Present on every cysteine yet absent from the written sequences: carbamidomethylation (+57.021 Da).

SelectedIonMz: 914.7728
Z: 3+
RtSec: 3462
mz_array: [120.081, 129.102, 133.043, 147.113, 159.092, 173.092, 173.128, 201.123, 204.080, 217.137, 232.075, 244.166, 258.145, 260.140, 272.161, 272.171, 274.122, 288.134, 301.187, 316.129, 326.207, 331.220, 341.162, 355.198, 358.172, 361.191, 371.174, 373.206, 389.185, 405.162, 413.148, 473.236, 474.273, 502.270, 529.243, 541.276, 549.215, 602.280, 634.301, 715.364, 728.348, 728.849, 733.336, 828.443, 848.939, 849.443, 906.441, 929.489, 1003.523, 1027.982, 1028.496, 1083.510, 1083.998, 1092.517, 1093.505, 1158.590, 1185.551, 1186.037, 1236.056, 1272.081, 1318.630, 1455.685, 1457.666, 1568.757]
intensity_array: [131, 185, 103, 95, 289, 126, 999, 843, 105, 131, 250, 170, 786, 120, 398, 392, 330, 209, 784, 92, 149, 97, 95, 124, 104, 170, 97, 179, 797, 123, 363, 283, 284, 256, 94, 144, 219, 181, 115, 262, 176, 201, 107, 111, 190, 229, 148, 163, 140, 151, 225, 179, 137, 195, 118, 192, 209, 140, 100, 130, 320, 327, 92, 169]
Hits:
#1 SLATWENEN(deam)KIHCTQTLLEGDGPK, probability 75%
#2 SLATWEN(deam)ENKIHCTQTLLEGDGPK, probability 20%
The doubt is over which residue is modified.
Measured neutral mass: 2741.297 Da
Explained peaks (top candidate):
y1-H2O: 129.102
imm(C(cam)): 133.043
y1: 147.113
imm(W): 159.092
int. AT: 173.092
a2: 173.128
b2: 201.123
y2: 244.166
int. TW-CO: 260.140
b3: 272.161
int. TW: 288.134
y3: 301.187
int. WE: 316.129
b4-H2O: 355.198
b4: 373.206
y5: 473.236
b5-H2O: 541.276
y6: 602.280
y7: 715.364
y13++: 728.348
y13++ 13C: 728.849
y8: 828.443
y15++: 848.939
y15++ 13C: 849.443
y16++: 906.441
y9: 929.489
y18++: 1027.982
y19-H2O++: 1083.510
y19-NH3++: 1083.998
y19++: 1092.517
y11: 1158.590
y20++: 1185.551
y21++: 1236.056
y12: 1318.630
y13: 1455.685
y14: 1568.757

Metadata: The specimen is from Homo sapiens. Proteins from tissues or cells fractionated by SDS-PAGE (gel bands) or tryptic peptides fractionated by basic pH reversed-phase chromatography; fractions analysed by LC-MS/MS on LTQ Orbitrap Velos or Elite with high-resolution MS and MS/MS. The sample: clinical group: histologically normal; time: adult; material: retina; extract: basic reversed-phase peptide fractionation; method: basic reversed-phase fractionation, LTQ Orbitrap Elite; fraction: 07. The protease here was trypsin. Ion dissociation was performed by HCD.